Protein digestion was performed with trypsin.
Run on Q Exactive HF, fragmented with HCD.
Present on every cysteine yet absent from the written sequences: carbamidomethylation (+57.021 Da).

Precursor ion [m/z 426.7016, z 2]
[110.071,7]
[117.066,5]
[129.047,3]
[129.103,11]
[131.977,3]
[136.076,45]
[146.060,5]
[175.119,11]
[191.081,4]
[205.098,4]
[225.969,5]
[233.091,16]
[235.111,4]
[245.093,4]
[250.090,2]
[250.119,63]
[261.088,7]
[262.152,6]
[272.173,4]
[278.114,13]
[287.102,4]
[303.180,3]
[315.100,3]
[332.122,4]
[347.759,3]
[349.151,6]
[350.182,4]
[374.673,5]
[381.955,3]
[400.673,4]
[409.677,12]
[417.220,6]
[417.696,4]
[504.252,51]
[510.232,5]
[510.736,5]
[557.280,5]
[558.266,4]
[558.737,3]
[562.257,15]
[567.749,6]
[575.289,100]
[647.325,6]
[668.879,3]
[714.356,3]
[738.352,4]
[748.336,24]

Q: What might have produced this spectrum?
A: NYASNQR
Reliability: 99%
Competing matches: none in contention

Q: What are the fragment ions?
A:
m/z 136.076: Imm-Y
m/z 175.119: y1
m/z 250.119: a2
m/z 261.088: b2-NH3
m/z 278.114: b2
m/z 303.180: y2
m/z 332.122: b3-NH3
m/z 349.151: b3
m/z 417.220: y3
m/z 417.696: precursor-H2O++
m/z 504.252: y4
m/z 557.280: y5-H2O
m/z 558.266: y5-NH3
m/z 575.289: y5
m/z 738.352: y6